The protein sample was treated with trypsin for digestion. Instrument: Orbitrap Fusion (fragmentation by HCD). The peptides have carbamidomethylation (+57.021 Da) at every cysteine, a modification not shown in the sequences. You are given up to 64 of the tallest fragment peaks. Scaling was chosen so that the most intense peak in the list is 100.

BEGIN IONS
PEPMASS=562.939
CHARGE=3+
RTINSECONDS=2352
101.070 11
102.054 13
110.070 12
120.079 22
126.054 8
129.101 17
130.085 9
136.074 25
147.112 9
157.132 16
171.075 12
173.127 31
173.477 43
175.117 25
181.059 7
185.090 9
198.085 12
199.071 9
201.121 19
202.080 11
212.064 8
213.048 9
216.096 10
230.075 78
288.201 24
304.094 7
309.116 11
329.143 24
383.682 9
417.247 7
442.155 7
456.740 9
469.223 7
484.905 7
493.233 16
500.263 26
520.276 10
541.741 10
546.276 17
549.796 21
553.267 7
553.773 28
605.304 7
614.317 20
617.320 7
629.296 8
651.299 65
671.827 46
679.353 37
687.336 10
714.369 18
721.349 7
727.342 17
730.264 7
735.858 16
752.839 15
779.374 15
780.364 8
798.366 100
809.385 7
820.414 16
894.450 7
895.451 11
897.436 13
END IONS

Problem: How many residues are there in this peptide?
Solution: A total of 14 residues.

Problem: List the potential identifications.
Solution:
1. ESQDEVREPAEELR (99%)

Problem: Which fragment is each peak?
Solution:
  101.070 imm Q
  102.054 a1
  175.117 y1
  199.071 b2-H2O
  288.201 y2
  417.247 y3
  442.155 b4-H2O
  500.263 y8^2
  546.276 y4
  549.796 y9^2
  605.304 y10-H2O^2
  614.317 y10^2
  617.320 y5
  671.827 y11^2
  714.369 y6
  727.342 y12-NH3^2
  735.858 y12^2
  779.374 y13^2

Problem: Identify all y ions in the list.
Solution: y1, y2, y3, y4, y5, y6, y8, y9, y10, y11, y12 and y13.